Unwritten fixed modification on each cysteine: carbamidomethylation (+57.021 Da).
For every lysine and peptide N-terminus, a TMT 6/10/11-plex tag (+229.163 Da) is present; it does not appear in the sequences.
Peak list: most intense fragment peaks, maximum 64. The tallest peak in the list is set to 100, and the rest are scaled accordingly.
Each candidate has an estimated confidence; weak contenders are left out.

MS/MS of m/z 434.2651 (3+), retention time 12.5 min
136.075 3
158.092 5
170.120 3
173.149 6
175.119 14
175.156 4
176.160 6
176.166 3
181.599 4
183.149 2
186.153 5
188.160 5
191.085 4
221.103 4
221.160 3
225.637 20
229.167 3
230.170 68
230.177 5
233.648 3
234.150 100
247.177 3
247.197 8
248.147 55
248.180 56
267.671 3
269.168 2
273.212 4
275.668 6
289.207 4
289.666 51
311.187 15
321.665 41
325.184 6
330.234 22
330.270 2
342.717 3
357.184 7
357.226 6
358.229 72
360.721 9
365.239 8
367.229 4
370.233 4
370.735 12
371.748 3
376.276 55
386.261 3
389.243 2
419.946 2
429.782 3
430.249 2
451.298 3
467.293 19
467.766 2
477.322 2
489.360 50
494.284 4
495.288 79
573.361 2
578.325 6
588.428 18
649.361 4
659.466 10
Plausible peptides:
- QHM[Oxidation]AVLK (99%)
Mass error: -0.3 ppm
Bond coverage: 6 of 6
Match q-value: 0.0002
Neutral mass: 1299.773 Da
Order not fixed by the main ion series: none
Peak identities:
136.075 3 ?
158.092 5 ?
170.120 3 ?
173.149 6 ?
175.119 14 ?
175.156 4 ?
176.160 6 ?
176.166 3 ?
181.599 4 ?
183.149 2 ?
186.153 5 ?
188.160 5 ?
191.085 4 ?
221.103 4 ?
221.160 3 ?
225.637 20 ?
229.167 3 ?
230.170 68 cleaved tag
230.177 5 ?
233.648 3 ?
234.150 100 ?
247.177 3 ?
247.197 8 ?
248.147 55 b2 2+
248.180 56 ?
267.671 3 ?
269.168 2 ?
273.212 4 ?
275.668 6 ?
289.207 4 ?
289.666 51 ?
311.187 15 ?
321.665 41 b3 2+
325.184 6 ?
330.234 22 y4 2+
330.270 2 ?
342.717 3 ?
357.184 7 b4 2+
357.226 6 ?
358.229 72 b1
360.721 9 ?
365.239 8 ?
367.229 4 ?
370.233 4 ?
370.735 12 ?
371.748 3 ?
376.276 55 y1
386.261 3 ?
389.243 2 ?
419.946 2 ?
429.782 3 ?
430.249 2 ?
451.298 3 ?
467.293 19 a2
467.766 2 ?
477.322 2 ?
489.360 50 y2
494.284 4 ?
495.288 79 b2
573.361 2 ?
578.325 6 b3-CH4SO
588.428 18 y3
649.361 4 b4-CH4SO
659.466 10 y4

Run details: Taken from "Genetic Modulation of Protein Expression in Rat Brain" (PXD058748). The sample was prepared from Rattus norvegicus. Sample details: material: whole brain. Peptides were produced with trypsin as the protease. For these measurements the instrument was Orbitrap Fusion and fragmentation was done by HCD.